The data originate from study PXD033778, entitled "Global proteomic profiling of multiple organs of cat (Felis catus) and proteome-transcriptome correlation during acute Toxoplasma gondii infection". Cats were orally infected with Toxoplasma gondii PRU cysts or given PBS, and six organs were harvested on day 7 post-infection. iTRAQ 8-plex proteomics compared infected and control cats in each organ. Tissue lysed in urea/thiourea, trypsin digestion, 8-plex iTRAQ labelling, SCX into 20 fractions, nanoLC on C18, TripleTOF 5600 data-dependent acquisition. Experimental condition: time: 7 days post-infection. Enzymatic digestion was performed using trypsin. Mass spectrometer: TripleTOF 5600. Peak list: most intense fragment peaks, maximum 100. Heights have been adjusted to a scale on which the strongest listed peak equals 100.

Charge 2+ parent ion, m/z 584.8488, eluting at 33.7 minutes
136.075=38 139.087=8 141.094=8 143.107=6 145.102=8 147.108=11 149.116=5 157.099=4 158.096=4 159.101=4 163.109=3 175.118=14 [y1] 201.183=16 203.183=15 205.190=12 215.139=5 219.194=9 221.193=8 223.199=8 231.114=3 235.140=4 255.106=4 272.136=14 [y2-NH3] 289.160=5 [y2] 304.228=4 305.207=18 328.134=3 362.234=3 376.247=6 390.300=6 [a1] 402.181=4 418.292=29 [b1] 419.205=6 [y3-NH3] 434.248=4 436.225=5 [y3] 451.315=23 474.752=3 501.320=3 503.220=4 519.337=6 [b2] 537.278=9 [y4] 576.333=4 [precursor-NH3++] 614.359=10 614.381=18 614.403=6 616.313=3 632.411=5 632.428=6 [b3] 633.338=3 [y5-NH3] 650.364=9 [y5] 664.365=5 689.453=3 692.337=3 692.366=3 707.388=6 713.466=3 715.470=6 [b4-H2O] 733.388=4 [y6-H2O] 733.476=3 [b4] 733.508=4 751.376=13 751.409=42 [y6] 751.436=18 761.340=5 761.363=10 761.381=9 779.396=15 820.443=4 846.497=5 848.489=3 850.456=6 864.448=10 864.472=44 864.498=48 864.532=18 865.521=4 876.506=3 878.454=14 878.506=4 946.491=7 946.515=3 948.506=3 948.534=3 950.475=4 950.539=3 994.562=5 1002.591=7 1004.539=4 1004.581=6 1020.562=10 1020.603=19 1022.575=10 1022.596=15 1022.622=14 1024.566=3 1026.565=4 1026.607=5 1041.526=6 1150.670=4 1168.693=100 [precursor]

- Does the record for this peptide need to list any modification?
  Yes, the peptide bears an iTRAQ 8-plex tag on the N-terminus.

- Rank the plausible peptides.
  [+304.2054]-LTLTFNR
How sure: 99%

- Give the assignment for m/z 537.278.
  m/z 537.278 is due to y4, that is, the last 4 residues (TFNR), charge 1+.

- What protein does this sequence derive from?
  ATP synthase subunit gamma (ATP5F1C, A0ABI7YGW2), residues 271 to 277.